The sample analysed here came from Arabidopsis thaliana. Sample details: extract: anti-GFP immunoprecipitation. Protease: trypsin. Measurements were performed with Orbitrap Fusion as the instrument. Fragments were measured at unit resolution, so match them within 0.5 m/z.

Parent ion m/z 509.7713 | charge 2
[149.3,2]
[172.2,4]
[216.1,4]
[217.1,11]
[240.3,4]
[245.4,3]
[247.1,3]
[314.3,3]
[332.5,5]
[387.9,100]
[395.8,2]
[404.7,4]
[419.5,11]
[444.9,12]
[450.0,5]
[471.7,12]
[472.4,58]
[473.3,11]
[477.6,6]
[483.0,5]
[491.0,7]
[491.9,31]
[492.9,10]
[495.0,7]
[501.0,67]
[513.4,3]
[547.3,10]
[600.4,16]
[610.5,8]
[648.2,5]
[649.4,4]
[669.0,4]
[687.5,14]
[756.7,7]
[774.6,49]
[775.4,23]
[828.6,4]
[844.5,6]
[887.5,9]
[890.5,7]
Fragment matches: y4 472.4; y5 600.4; y6 687.5; y7 774.6; y7++ 387.9; y8 887.5; b2 245.4; b4 419.5; b5 547.3; b8 844.5; b3-H2O 314.3; a2 217.1; precursor-H2O++ 501.0; y4 13C 473.3; y7 13C 775.4
Best hit: MLSSKPAER - 99%
Modifications: none; Formula: C42H75N13O14S; Calculated mass: 1017.5277 Da; Precursor mass error: +0.3 ppm; Backbone bonds with an ion: 6 of 8; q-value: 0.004; Order not shown by the fragments: P6-E8